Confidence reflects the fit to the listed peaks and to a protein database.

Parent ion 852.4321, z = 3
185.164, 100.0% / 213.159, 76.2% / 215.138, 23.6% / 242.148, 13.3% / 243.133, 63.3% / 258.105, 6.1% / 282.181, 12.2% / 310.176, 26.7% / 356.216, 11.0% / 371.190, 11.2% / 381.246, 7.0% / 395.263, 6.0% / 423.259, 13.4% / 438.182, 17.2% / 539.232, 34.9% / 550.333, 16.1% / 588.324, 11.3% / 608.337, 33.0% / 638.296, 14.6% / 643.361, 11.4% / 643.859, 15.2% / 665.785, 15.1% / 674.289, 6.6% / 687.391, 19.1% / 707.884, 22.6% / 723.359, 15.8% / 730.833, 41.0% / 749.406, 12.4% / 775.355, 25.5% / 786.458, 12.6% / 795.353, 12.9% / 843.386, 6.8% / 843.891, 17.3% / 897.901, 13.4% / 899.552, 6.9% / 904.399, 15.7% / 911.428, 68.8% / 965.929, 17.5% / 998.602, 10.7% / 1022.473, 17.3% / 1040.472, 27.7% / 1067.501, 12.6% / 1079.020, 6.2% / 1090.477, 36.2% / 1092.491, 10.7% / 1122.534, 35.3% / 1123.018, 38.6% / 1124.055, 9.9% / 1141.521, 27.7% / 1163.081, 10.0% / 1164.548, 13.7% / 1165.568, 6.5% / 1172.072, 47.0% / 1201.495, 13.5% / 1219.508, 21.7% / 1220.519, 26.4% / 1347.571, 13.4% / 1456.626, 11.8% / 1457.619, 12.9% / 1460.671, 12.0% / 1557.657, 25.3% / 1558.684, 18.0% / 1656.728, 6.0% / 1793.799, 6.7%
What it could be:
1. LVVSIIHHVTGEETEGMDGQIYK	secure
PTMs: none
Theoretical neutral mass: 2554.2737 Da
Error: +0.3 ppm
Taxon: Homo sapiens
Neutral mass: 2554.274 Da
Order not fixed by the main ion series: L1-V2, G11-E12, G16-M17, G19-Q20, Y22-K23
Ion assignments: 310.176 is y(2) +YK, 423.259 is y(3) +I, 608.337 is y(5) +GQ, 723.359 is y(6) +D, 911.428 is y(8) +GM, 1040.472 is y(9) +E, 1141.521 is y(10) +T, 1456.626 is y(13) +GEE, 1557.657 is y(14) +T, 1656.728 is y(15) +V, 1793.799 is y(16) +H, 965.929 is y(17)^2 +H, 1022.473 is y(18)^2 +I, 1079.020 is y(19)^2 +I, 1122.534 is y(20)^2 +S, 1172.072 is y(21)^2 +V, 213.159 is b(2) +LV, 899.552 is b(8), 998.602 is b(9) +V, 550.333 is b(10)^2 +T, 643.361 is b(12)^2 +GE, 707.884 is b(13)^2 +E, 1163.081 is y(21)-H2O^2, 381.246 is b(4)-H2O, 749.406 is b(14)-H2O^2, 185.164 is a(2), 242.148 is int QI, 643.859 is b(12)^2 isotope, 1457.619 is y(13) isotope
Another precursor seems to contribute: IELQEWEHVTC[+57.0215]MK [z=2] - 243.133 is b(2), 356.216 is b(3), 438.182 is y(3), 539.232 is y(4), 638.296 is y(5), 775.355 is y(6), 904.399 is y(7), 1090.477 is y(8), 1347.571 is y(10), 1460.671 is y(11)

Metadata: The biological source of the sample is Homo sapiens. The sample: strain: K562; treatment: none (nuclear proteome); extract: nuclear extract, FASP digest; method: label-free, SAX fractionation; fraction: SAX pH 4. Fragmentation type: HCD.